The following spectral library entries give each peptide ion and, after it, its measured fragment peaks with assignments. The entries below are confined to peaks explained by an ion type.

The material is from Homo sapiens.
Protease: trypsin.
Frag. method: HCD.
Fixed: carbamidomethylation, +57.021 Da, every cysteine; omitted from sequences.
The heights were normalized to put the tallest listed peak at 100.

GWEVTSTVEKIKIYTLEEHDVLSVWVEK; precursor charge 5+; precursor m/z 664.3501
129.102 Th / 15 = y1-H2O+
147.112 Th / 6 = y1+
159.091 Th / 21 = imm W
173.127 Th / 12 = int(VT-CO)
183.111 Th / 16 = int(VT-H2O)
201.122 Th / 56 = int(VT)
216.113 Th / 85 = a2+
229.116 Th / 12 = int(EV)
244.107 Th / 100 = b2+
276.154 Th / 13 = y2+
373.148 Th / 6 = b3+
375.220 Th / 12 = y3+
561.299 Th / 18 = y4+
606.325 Th / 15 = y10++
661.836 Th / 5 = y11-H2O++
671.347 Th / 6 = b12-NH3++
747.402 Th / 17 = y6+
820.104 Th / 19 = b21+++
842.426 Th / 7 = y14++
853.138 Th / 12 = y21+++
860.489 Th / 21 = y7+
886.804 Th / 14 = b23+++
915.831 Th / 33 = y23+++
916.480 Th / 30 = b16-NH3++
923.958 Th / 6 = y15++
949.512 Th / 54 = y24+++
959.555 Th / 11 = y8+
980.506 Th / 11 = y16++
1045.041 Th / 5 = b18-H2O++
1074.574 Th / 13 = y9+
Probability: 0.99

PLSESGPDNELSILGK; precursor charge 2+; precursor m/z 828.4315
129.103 Th / 12 = y1-H2O+
130.087 Th / 4 = y1-NH3+
147.114 Th / 10 = y1+
183.150 Th / 100 = a2+
186.125 Th / 7 = y2-H2O+
201.124 Th / 6 = int(LS)
204.135 Th / 53 = y2+
211.145 Th / 58 = b2+
217.082 Th / 9 = int(SE)
280.167 Th / 9 = b3-H2O+
298.177 Th / 34 = b3+
304.115 Th / 8 = int(SES)
317.220 Th / 57 = y3+
399.227 Th / 8 = a4+
409.211 Th / 17 = b4-H2O+
427.221 Th / 27 = b4+
430.304 Th / 15 = y4+
486.258 Th / 4 = y9-NH3++
496.242 Th / 10 = b5-H2O+
514.255 Th / 15 = b5+
517.337 Th / 31 = y5+
543.297 Th / 7 = y10++
553.264 Th / 8 = b6-H2O+
571.276 Th / 6 = b6+
630.421 Th / 15 = y6+
714.357 Th / 5 = y14-H2O++
723.364 Th / 7 = y14++
759.465 Th / 7 = y7+
783.352 Th / 10 = b8+
819.426 Th / 20 = prec-H2O++
873.510 Th / 14 = y8+
897.394 Th / 5 = b9+
1026.441 Th / 11 = b10+
1085.591 Th / 44 = y10+
1139.531 Th / 7 = b11+
1142.610 Th / 52 = y11+
1208.549 Th / 14 = b12-H2O+
1211.635 Th / 5 = y12-H2O+
1226.558 Th / 7 = b12+
1229.645 Th / 59 = y12+
1321.631 Th / 8 = b13-H2O+
1339.648 Th / 6 = b13+
1340.679 Th / 8 = y13-H2O+
1358.690 Th / 16 = y13+
1427.702 Th / 6 = y14-H2O+
1428.697 Th / 6 = y14-NH3+
1445.719 Th / 67 = y14+
1452.719 Th / 6 = b14+
1558.797 Th / 7 = y15+
Probability: 0.99

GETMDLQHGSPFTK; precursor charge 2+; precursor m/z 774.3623
110.071 Th / 29 = imm H
120.081 Th / 21 = imm F
129.102 Th / 100 = y1-H2O+
130.086 Th / 55 = y1-NH3+
147.113 Th / 75 = y1+
159.076 Th / 24 = a2+
187.071 Th / 77 = b2+
230.150 Th / 12 = y2-H2O+
248.160 Th / 84 = y2+
270.108 Th / 40 = b3-H2O+
288.119 Th / 66 = b3+
346.175 Th / 19 = int(PFT)
348.122 Th / 45 = int(TMD)
492.282 Th / 98 = y4+
507.771 Th / 10 = y9++
516.174 Th / 11 = b5-H2O+
534.183 Th / 21 = b5+
565.292 Th / 17 = y10++
579.314 Th / 36 = y5+
630.802 Th / 26 = y11++
636.334 Th / 95 = y6+
647.267 Th / 22 = b6+
672.827 Th / 11 = y12-NH3++
681.322 Th / 35 = y12++
755.379 Th / 24 = y7-H2O+
756.361 Th / 22 = y7-NH3+
765.359 Th / 27 = prec-H2O++
883.431 Th / 10 = y8-H2O+
884.424 Th / 54 = y8-NH3+
901.440 Th / 27 = y8+
912.380 Th / 8 = b8+
969.398 Th / 19 = b9+
1014.545 Th / 38 = y9+
1038.421 Th / 9 = b10-H2O+
1056.443 Th / 40 = b10+
1129.565 Th / 65 = y10+
1260.589 Th / 21 = y11+
1361.629 Th / 9 = y12+
Probability: 0.99